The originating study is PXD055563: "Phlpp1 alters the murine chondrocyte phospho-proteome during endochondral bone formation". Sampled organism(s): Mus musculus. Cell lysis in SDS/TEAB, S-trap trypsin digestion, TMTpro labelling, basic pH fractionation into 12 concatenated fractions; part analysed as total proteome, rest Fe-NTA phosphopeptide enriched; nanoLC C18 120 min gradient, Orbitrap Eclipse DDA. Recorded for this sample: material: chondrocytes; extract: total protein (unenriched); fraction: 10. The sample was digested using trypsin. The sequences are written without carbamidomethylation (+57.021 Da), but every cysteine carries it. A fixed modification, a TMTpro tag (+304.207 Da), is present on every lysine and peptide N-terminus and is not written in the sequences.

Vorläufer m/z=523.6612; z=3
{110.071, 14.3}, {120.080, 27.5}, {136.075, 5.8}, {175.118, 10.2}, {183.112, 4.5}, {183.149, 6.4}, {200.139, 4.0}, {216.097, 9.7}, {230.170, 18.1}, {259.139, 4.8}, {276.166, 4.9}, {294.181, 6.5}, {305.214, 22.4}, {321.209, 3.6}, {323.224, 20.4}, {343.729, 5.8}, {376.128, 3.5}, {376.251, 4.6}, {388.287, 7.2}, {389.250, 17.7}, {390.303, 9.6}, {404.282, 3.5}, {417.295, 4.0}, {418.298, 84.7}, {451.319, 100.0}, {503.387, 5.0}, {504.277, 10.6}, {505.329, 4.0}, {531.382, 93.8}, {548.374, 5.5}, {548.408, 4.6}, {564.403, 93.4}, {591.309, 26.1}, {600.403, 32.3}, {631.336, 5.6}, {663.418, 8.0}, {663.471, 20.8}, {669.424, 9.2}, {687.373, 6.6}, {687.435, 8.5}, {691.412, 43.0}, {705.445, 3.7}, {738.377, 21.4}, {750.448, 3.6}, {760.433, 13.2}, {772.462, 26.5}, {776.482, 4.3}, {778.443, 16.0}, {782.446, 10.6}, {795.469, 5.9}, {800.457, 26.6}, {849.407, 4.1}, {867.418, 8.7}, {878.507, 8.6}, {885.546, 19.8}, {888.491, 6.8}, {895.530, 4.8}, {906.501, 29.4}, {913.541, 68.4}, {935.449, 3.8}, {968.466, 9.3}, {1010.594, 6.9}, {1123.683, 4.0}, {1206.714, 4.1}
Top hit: LLCSQVLK (99%)
Molecular formula: C58[13C]14H127N13[15N]4O18S
Monoisotopic mass: 1567.9617 Da
Share of listed intensity explained: 52%
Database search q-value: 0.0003
Assignments: {"216.097": "int SQ", "305.214": "cleaved tag", "376.128": "int CSQ", "390.303": "a1", "418.298": "b1", "451.319": "y1", "503.387": "a2", "531.382": "b2", "564.403": "y2", "663.418": "a3", "663.471": "y3", "691.412": "b3", "750.448": "a4", "760.433": "b4-H2O", "778.443": "b4", "878.507": "a5", "888.491": "b5-H2O", "906.501": "b5"}